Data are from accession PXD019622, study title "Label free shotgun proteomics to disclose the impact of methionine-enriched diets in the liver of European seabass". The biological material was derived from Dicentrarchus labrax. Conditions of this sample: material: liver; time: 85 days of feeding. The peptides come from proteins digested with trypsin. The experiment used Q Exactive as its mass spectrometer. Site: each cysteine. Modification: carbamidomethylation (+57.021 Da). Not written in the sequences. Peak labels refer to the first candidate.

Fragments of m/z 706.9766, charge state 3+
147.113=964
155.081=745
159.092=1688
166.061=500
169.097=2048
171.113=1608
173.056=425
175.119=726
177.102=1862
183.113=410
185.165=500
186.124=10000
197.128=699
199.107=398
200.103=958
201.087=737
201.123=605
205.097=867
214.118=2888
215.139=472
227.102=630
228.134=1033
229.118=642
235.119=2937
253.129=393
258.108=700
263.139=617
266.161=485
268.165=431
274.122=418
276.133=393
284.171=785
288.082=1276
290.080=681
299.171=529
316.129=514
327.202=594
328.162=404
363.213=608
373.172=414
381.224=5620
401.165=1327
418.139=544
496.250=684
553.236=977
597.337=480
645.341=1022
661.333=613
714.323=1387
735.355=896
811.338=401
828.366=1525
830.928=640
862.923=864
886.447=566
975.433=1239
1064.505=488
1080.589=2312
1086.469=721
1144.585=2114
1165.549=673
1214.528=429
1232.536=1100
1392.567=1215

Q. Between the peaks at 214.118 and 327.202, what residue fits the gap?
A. The spacing of 113.084 matches leucine or isoleucine (L/I), whose residue mass is 113.084.

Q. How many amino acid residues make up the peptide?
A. The peptide has 18 residues.

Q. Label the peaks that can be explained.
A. y1 +K (147.113); y2 +H (284.171); y3 +P (381.224); y4 +D (496.250); y6 +SM (714.323); y7 +N (828.366); y8 +F (975.433); y10 +EQ (1232.536); y11 +C (1392.567); b2 +NV (214.118); b3 +I (327.202); y2-H2O (266.161); y3-H2O (363.213); y7-NH3 (811.338); y9-NH3 (1086.469); y10-H2O (1214.528); a2 (186.124); internal-DG (173.056); internal-ID-CO (201.123); internal-ID (229.118); internal-PH (235.119); internal-EQ (258.108); internal-LC (274.122); internal-QF (276.133); internal-DGD (288.082); internal-CE (290.080); internal-IDGD (401.165); internal-CEQ (418.139)

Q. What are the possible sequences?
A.
#1 NVIDGDLCEQFNSMDPHK | 0.99

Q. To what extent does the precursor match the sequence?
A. The calculated m/z comes out at 706.9788, for an error of -3.1 ppm.